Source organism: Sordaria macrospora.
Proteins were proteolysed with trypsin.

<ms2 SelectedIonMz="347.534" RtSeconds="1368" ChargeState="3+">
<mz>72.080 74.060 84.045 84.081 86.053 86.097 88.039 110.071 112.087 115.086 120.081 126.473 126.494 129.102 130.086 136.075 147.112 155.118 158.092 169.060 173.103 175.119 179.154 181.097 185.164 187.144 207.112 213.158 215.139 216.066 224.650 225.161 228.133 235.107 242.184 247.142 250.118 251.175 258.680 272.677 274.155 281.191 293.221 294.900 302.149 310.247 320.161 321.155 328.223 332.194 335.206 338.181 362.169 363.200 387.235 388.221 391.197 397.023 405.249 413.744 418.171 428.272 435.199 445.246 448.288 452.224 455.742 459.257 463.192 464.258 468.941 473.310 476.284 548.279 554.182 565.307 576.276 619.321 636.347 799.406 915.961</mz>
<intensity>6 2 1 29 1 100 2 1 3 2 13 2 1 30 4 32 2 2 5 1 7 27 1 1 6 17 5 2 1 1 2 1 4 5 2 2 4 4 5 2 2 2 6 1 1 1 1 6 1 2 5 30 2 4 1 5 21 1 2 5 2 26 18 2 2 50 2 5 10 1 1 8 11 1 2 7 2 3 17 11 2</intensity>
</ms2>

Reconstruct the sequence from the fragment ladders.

Precursor neutral mass is 1039.580 Da (m/z 347.534, charge state 3+).

In the y series, reading runs from the C-terminus and begins at water plus a proton (19.018):
y1 175.119: +156.101 = R
y2 338.181: +163.062 = Y
y3 452.224: +114.043 = N
y4 565.307: +113.083 = L/I
y5 636.347: +71.040 = A
y6 799.406: +163.059 = Y
The gap from the last y ion to the whole peptide (MH+) is 241.18, which corresponds to a gap that may be K + L/I (this step gives no order)

The b ions, taken from the N-terminus, build up from a proton (1.007):
b2 242.184: +241.177 = a gap that may be K + L/I (this step gives no order)
b3 405.249: +163.065 = Y
b4 476.284: +71.035 = A

Reading, N- to C-terminus: [gap 241.177]YALNYR (unresolved stretches are given as masses). I and L are not distinguished.

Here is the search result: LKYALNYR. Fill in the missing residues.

Gap 241.177 -> LK (241.179)
Total: 1039.581 Da calculated, 1039.580 Da from the precursor.

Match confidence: 99%
Assignments:
imm. L/I 86.10
y3 452.22
imm. Y 136.08
y2 338.18
imm. K-17 84.08
y1 175.12
internal-LNY 391.20
y3-17 435.20
y5 636.35
b4 476.28
y6 799.41
y4 565.31
y2-17 321.16
internal-YA-28 207.11
b3-17 388.22
internal-YA 235.11
y1-17 158.09
b4-17 459.26
internal-KYA 363.20
internal-LN 228.13
imm. R-17 112.09
y5-17 619.32
a4 448.29
y7-17^2 455.74
b2 242.18
b3 405.25
b2-17 225.16
y4-17 548.28
y7^2 464.26
b3-18 387.24